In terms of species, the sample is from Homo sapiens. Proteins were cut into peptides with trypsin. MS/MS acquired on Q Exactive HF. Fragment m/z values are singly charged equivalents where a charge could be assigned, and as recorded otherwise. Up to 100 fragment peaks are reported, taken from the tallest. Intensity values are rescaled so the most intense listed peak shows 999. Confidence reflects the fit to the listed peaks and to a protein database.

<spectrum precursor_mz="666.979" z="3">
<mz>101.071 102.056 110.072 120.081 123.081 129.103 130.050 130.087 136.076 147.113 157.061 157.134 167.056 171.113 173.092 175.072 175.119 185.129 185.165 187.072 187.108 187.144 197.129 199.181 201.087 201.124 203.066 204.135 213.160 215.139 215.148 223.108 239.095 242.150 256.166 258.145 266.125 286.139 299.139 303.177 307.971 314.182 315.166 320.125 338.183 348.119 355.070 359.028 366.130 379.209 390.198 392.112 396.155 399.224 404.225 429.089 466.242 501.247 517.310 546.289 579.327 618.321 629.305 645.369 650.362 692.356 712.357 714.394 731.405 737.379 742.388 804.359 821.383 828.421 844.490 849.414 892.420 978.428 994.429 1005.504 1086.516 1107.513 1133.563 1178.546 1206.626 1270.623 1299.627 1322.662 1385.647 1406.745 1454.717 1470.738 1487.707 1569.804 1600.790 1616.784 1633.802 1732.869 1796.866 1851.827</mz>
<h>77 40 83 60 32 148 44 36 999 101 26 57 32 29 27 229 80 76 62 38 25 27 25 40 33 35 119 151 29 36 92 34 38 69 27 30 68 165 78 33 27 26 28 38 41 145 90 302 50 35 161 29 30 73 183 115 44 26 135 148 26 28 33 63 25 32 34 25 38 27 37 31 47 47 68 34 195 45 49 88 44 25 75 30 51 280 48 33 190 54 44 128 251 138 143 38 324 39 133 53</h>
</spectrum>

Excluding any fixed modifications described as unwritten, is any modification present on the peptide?
Yes, this peptide carries oxidation on M12.

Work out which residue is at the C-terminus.
Lysine, K.

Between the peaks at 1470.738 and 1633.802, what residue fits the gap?
Measured gap 163.064 versus residue mass 163.063: a match to tyrosine (Y).

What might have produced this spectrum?
1) DSYYSIHQIAQM(ox)GVGEGK	99%

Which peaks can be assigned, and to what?
101.071 imm. Q | 102.056 imm. E | 110.072 imm. H | 129.103 y1-H2O | 130.087 y1-NH3 | 136.076 imm. Y | 147.113 y1 | 157.134 internal IA-CO | 175.072 a2 | 185.129 internal IA | 187.072 internal GE | 187.108 y2-NH3 | 201.124 internal SI | 203.066 b2 | 204.135 y2 | 242.150 internal QI | 266.125 internal HQ | 286.139 internal VGE | 315.166 y3-H2O | 338.183 internal SIH | 348.119 b3-H2O | 366.130 b3 | 379.209 internal IHQ | 390.198 y4 | 466.242 internal SIHQ | 501.247 internal YSIH | 546.289 y6 | 692.356 y13²⁺ | 804.359 y8-NH3 | 821.383 y8 | 828.421 y9-CH4SO | 892.420 y9 | 994.429 b8 | 1005.504 y10 | 1107.513 b9 | 1133.563 y11 | 1178.546 b10 | 1206.626 y12-CH4SO | 1270.623 y12 | 1406.745 y14-CH4SO | 1470.738 y14 | 1569.804 y15-CH4SO | 1616.784 y15-NH3 | 1633.802 y15 | 1732.869 y16-CH4SO | 1796.866 y16

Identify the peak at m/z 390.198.
m/z 390.198 is due to y4, that is, the last 4 residues (GEGK), charge 1+.

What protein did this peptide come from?
Cysteine protease ATG4B (ATG4B, Q9Y4P1), residues 120 to 137.